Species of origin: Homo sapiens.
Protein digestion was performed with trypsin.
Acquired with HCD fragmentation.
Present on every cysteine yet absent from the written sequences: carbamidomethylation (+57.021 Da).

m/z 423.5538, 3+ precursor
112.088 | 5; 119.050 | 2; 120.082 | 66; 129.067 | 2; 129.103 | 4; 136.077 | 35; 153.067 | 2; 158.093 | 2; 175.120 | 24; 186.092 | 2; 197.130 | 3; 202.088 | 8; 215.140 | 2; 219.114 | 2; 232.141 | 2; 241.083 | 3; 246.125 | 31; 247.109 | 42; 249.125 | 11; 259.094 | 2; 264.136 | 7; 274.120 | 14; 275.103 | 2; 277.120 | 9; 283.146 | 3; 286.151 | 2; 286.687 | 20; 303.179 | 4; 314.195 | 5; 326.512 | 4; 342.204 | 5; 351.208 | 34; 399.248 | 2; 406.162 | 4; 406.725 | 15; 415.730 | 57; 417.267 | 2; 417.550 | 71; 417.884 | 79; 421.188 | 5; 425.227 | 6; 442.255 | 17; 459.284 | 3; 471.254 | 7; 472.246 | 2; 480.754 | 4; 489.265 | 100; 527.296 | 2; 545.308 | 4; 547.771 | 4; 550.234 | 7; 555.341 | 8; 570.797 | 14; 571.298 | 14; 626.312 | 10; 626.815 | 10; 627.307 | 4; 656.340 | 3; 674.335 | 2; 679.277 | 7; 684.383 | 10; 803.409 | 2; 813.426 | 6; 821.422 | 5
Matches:
  QYFEEIQRR: 0.99
Modifications: none
Precursor mass error: +6.8 ppm
Source protein: Nuclear receptor coactivator 5 (NCOA5, Q9HCD5)
Species: Homo sapiens
Neutral mass: 1267.640 Da
Order not shown by the fragments: Q7-R8
Peak labels: 112.088 immonium R-NH3, 120.082 immonium F, 136.077 immonium Y, 158.093 y1-NH3, 175.120 y1, 241.083 int EE-H2O, 249.125 int FE-CO, 259.094 int EE, 264.136 a2, 274.120 b2-H2O, 275.103 b2-NH3, 277.120 int FE, 286.687 y4++, 314.195 y2-NH3, 326.512 y7+++, 342.204 y5-H2O++, 351.208 y5++, 406.162 int FEE, 406.725 y6-H2O++, 415.730 y6++, 417.550 precursor-H2O+++, 417.884 precursor-H2O+++ iso1, 421.188 b3-H2O, 442.255 y3-NH3, 459.284 y3, 480.754 y7-NH3++, 489.265 y7++, 527.296 int EIQR, 547.771 b8++, 550.234 b4-H2O, 555.341 y4-NH3, 570.797 y8++, 571.298 y8++ iso1, 679.277 b5-H2O, 684.383 y5-NH3, 813.426 y6-NH3